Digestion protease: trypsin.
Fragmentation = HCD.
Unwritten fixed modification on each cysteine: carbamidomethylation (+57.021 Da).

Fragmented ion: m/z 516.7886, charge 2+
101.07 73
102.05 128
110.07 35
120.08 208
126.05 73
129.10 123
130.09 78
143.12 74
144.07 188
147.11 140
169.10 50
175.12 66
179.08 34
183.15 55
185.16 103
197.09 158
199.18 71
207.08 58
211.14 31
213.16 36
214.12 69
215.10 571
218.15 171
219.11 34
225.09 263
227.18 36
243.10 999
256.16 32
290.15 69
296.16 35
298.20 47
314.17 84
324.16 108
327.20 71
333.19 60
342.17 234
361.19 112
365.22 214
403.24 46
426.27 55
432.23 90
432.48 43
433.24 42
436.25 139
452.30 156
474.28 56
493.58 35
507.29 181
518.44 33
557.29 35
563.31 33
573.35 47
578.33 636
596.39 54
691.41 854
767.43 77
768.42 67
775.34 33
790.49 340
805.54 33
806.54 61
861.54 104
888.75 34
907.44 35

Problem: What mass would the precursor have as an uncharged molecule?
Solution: A neutral mass of 1031.563 Da follows from (m/z − 1.00728) × 2.

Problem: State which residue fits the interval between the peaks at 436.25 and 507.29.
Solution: The spacing of 71.04 matches alanine (A), whose residue mass is 71.04.

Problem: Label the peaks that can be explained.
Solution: imm E (102.05); imm F (120.08); y1-H2O (129.10); y1-NH3 (130.09); a1 (144.07); y1 (147.11); internal VI-CO (185.16); internal VI (213.16); internal AAA (214.12); a2 (215.10); y2 (218.15); internal AF (219.11); b2-H2O (225.09); b2 (243.10); internal IAA (256.16); internal AAF (290.15); a3 (314.17); b3-H2O (324.16); internal IAAA (327.20); b3 (342.17); internal AAAF (361.19); y3 (365.22); y4 (436.25); y5 (507.29); y6 (578.33); y7 (691.41); y8 (790.49)

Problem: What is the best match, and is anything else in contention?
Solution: [Acetyl]-EAVIAAAFAK
Conf.: 0.99